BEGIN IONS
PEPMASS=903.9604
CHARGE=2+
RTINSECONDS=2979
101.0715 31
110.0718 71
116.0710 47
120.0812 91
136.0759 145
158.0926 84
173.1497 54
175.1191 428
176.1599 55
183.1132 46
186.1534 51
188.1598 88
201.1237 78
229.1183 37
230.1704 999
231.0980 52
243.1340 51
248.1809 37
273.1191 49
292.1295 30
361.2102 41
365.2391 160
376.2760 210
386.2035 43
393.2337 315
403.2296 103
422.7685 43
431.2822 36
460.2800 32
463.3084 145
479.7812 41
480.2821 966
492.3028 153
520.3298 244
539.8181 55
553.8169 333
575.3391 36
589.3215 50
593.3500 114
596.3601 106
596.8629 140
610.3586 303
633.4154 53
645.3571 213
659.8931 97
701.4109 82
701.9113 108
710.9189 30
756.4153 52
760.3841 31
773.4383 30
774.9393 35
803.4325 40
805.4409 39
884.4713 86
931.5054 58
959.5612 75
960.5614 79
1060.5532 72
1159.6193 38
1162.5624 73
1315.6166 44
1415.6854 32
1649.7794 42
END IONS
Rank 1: (+229.16)-YVTYQYDLELDR
Conf.: firm
Modifications: a TMT 6/10/11-plex tag on the N-terminus; Share of listed intensity explained: 42%; Cleavages seen: 9 of 11; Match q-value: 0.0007; Protein: Kelch repeat and BTB domain-containing protein 2 (Kbtbd2, G3X9X1); Position in protein: 549-560; Protein's organism: Mus musculus; Observed mass: 1805.906 Da
Labelled peaks: y1 at 175.12, y3 at 403.23, y5 at 645.36, y6 at 760.38, y10 at 1315.62, b1 at 393.23, b2 at 492.30, b3 at 593.35, b4 at 756.42, b5 at 884.47, b7 at 1162.56, y1-NH3 at 158.09, y2-NH3 at 273.12, y3-NH3 at 386.20, b3-H2O at 575.34, a1 at 365.24, imm(Q) at 101.07, imm(Y) at 136.08, intact tag at 230.17

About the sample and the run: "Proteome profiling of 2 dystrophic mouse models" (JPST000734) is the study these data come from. Taxon: Mus musculus. Sample details: strain: C57BL/6 background; material: tibialis anterior muscle; health: mixed: healthy and Duchenne muscular dystrophy models; multiplexed genotypes: wild type, mdx, mdx52 (3 mice each); fraction: IEF fraction 21. Digestion enzyme: trypsin. These are HCD spectra acquired on Q Exactive.